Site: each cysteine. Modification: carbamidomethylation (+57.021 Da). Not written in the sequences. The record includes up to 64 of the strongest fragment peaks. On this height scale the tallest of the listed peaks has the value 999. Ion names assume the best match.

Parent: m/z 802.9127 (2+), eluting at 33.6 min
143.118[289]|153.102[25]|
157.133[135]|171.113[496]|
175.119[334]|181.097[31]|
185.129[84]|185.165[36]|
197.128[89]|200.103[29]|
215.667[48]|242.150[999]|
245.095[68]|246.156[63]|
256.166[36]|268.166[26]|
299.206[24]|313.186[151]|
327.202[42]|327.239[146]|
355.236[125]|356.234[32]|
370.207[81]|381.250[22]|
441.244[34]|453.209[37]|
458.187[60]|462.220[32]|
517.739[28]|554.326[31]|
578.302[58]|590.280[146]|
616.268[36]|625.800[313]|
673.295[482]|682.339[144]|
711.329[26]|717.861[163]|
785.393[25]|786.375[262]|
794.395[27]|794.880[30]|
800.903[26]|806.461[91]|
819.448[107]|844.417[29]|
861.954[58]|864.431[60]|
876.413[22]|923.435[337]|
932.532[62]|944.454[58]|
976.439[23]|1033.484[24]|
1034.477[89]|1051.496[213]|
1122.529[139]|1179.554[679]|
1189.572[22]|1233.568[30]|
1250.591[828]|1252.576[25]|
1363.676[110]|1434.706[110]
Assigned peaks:
175.12  y1
453.21  y3
616.27  y4
673.30  y5
786.38  y6
923.44  y7
462.22  y7²⁺
1051.50  y8
1122.53  y9
1179.55  y10
590.28  y10²⁺
1250.59  y11
625.80  y11²⁺
1363.68  y12
682.34  y12²⁺
1434.71  y13
717.86  y13²⁺
171.11  b2
242.15  b3
355.24  b4
554.33  b7
819.45  b9
932.53  b10
1033.48  y8-H2O
1034.48  y8-NH3
517.74  y8-NH3²⁺
1233.57  y11-NH3
153.10  b2-H2O
143.12  a2
327.24  a4
794.40  p-NH3²⁺
157.13  internal-AI-CO
185.13  internal-AI
200.10  internal-AQ
256.17  internal-AIA
313.19  internal-AIAG
ID: AVAIAGAQHIGYYDR
Probability: 99%
Formula: C72H109N21O21 | Calculated monoisotopic mass: 1603.8107 Da | Explained intensity: 86% | Backbone bonds with an ion: 12 of 14 | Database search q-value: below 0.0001 | Protein's organism: Frankia alni | Precursor neutral mass: 1603.811 Da | Stretches of unproven order: A1-V2, Y13-D14

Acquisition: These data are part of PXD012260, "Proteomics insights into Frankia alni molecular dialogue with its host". Sample species: Frankia alni ACN14a. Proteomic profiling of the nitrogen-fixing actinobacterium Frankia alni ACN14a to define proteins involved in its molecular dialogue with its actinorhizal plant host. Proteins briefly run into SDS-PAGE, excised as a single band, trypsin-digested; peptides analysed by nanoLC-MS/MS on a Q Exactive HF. Conditions of this sample: strain: ACN14a. The proteins were cleaved with trypsin.